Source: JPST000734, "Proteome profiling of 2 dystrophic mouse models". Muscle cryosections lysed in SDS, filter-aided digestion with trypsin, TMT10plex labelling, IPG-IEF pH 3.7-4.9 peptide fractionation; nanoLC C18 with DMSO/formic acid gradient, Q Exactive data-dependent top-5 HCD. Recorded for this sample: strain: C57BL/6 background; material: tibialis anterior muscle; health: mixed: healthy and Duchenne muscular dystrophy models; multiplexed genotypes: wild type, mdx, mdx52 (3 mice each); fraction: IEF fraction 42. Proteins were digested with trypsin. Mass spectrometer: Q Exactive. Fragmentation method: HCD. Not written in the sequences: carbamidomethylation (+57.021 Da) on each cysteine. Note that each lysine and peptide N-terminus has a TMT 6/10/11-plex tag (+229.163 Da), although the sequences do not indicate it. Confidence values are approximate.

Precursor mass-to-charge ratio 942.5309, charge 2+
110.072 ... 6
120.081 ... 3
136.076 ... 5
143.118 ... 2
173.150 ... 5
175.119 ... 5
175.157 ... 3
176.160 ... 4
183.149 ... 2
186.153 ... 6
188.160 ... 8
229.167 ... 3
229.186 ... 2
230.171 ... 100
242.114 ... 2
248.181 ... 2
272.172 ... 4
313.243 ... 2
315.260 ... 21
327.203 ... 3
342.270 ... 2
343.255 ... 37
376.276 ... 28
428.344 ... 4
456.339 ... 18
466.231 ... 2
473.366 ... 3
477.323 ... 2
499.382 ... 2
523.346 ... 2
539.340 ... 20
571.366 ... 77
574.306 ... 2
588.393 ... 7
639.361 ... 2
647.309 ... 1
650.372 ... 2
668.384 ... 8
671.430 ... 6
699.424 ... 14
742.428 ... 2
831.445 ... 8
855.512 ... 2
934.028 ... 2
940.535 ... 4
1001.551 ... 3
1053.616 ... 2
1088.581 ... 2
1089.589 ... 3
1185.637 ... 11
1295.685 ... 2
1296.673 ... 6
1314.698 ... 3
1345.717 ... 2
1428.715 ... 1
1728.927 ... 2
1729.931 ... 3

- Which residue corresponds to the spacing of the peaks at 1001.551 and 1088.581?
  Measured gap 87.030 versus residue mass 87.032: a match to serine (S).

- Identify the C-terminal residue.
  Lysine, symbol K.

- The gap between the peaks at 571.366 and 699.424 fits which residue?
  The gap equals 128.058 and corresponds to glutamine (Q), which has a residue mass of 128.059.

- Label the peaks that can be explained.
  136.076 is immonium Y; 230.171 is whole tag; 242.114 is int(PSG); 315.260 is a1; 343.255 is b1; 376.276 is y1; 428.344 is a2; 456.339 is b2; 539.340 is y2; 571.366 is b3; 647.309 is int(PSGLYE); 650.372 is y3-H2O; 668.384 is y3; 671.430 is a4; 699.424 is b4; 831.445 is y4; 940.535 is b7; 1001.551 is y6; 1053.616 is b8; 1088.581 is y7; 1185.637 is y8; 1295.685 is y9-H2O; 1296.673 is y9-NH3; 1345.717 is b10; 1428.715 is y10

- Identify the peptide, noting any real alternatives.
  LLDQPSGLYEYK
Confidence: very high

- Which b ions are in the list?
  b1, b2, b3, b4, b7, b8 and b10.

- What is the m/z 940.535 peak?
  mz=940.535; ion=b7; description=the first 7 residues (LLDQPSG), charge 1+